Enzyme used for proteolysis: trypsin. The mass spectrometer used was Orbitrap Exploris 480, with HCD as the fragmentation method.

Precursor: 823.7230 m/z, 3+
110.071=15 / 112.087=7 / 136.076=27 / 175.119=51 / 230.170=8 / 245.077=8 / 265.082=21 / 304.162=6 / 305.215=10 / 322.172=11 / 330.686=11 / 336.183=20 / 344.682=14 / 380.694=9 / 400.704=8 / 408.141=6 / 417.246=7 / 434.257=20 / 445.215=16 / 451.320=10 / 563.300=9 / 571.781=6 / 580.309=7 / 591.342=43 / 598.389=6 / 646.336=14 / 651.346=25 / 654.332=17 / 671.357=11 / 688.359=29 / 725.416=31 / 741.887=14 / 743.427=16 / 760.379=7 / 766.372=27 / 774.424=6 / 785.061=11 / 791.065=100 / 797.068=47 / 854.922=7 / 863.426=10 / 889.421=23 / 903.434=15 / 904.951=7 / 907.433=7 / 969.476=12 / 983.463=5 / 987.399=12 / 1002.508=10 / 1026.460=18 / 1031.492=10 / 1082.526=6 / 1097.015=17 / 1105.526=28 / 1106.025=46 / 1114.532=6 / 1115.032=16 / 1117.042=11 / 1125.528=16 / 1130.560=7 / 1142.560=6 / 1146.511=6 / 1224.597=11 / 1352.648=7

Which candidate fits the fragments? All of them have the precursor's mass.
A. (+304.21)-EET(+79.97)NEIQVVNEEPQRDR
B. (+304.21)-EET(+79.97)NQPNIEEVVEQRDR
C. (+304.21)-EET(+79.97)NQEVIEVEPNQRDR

(A)
Series b and y, matched ions: 11 for A, 4 for B and 8 for C.

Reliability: 99%
Fragment matches: imm. R-NH3 at 112.09, y1 at 175.12, tag ion at 305.22, y5²⁺ at 336.18, y6²⁺ at 400.70, b1 at 434.26, b2 at 563.30, y9²⁺ at 571.78, b3-H3PO4 at 646.34, y5-NH3 at 654.33, y5 at 671.36, y12²⁺ at 741.89, b4-H3PO4 at 760.38, precursor-H3PO4³⁺ at 791.07, y14-NH3²⁺ at 854.92, y14²⁺ at 863.43, b5-H3PO4 at 889.42, y15-H3PO4²⁺ at 904.95, y16-H3PO4²⁺ at 969.48, b5 at 987.40, b6-H3PO4 at 1002.51, y8-NH3 at 1026.46, y9-NH3 at 1125.53, b7-H3PO4 at 1130.56, y9 at 1142.56, y10-NH3 at 1224.60, y11-NH3 at 1352.65